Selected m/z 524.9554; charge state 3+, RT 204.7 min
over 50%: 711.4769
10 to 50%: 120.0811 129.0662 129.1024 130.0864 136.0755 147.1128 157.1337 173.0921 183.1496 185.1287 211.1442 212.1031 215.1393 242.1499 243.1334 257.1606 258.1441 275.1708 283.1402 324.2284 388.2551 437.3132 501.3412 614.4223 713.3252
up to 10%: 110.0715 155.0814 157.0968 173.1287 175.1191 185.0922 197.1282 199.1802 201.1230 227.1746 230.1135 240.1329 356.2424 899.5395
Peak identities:
  711.48 y6
  129.10 y1-H2O
  211.14 internal-PL
  324.23 internal-PLL
  183.15 internal-PL-CO
  501.34 y4
  388.26 y3
  713.33 b8-H2O
  614.42 y5
  147.11 y1
  212.10 b3-H2O
  275.17 y2
  258.14 y2-NH3
  157.13 internal-AL-CO
  130.09 y1-NH3
  242.15 internal-LQ
  283.14 b4-H2O
  243.13 internal-LE
  185.13 internal-AL
  437.31 internal-PLLL
  129.07 b2
  257.16 y2-H2O
  173.09 internal-AT
  215.14 internal-LE-CO
  227.17 internal-LL
  899.54 y8
  356.24 y6 2+
  199.18 internal-LL-CO
  230.11 b3
  155.08 internal-AT-H2O
Peptide matches:
#1 GATALEMGMPLLLQK (confidence 0.99)
PTMs: none | Formula: C69H121N17O20S2 | Mass error: +1.8 ppm | Intensity explained: 85% | Bonds covered: 9 of 14 | Stretches of unproven order: G1-A2, A4-M7, G8-M9

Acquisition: Sample organism: Homo sapiens. Enzymatic digestion was performed using trypsin. Fragment ions were generated by HCD.